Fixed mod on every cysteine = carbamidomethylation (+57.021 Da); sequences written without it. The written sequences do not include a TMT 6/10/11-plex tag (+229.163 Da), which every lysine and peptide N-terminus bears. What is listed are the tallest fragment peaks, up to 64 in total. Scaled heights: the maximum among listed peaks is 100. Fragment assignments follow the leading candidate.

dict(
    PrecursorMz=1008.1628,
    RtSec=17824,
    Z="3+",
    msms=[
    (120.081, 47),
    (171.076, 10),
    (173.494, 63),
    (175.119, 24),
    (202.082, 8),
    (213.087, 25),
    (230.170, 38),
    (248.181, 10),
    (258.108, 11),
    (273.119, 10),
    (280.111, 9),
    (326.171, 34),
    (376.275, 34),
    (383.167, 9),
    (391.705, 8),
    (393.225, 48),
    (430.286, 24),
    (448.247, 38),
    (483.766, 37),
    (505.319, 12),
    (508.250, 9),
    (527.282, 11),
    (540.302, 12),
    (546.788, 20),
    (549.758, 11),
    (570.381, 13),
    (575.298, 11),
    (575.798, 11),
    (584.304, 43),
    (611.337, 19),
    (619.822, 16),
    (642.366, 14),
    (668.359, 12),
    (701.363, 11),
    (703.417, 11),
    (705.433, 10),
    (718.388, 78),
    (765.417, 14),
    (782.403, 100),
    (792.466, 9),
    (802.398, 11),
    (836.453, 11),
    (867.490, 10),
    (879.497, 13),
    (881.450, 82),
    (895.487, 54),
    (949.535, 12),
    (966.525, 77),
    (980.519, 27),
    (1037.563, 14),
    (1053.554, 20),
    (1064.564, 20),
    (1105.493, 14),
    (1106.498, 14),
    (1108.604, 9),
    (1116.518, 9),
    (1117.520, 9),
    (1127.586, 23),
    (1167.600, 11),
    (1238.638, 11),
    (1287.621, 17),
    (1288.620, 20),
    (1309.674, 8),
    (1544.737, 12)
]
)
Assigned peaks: 120.081 imm F; 175.119 y1; 230.170 whole tag; 430.286 b2; 642.366 b4; 802.398 b5; 1105.493 y8; 1106.498 y8 isotope; 1116.518 b9-H2O; 1117.520 b9-H2O isotope
Top candidate: VTPN(deam)CGSTSFVVPDLISEQEYFFR
Reliability: 0.60
Next best: none

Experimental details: The analysed material came from Sus scrofa domesticus. The study asks how low cumulative doses of doxorubicin affect the myocardium of pigs with pre-existing left ventricular pressure overload from aortic banding. Sixteen pigs were split into control, doxorubicin, banding and banding plus doxorubicin groups, and the heart tissue was analysed by TMT10plex quantitative proteomics, with groups mixed within each multiplex run. Myocardial proteins were digested with trypsin on 30K filters and labelled with TMT10plex. Peptides were separated on a 50 cm C18 nano-column with a 300 min gradient and analysed on an Orbitrap Fusion by DDA with HCD fragmentation. Conditions of this sample: strain: Large White; material: myocardial tissue. Digestion was done with trypsin. MS2 spectra: HCD, acquired on Orbitrap Fusion.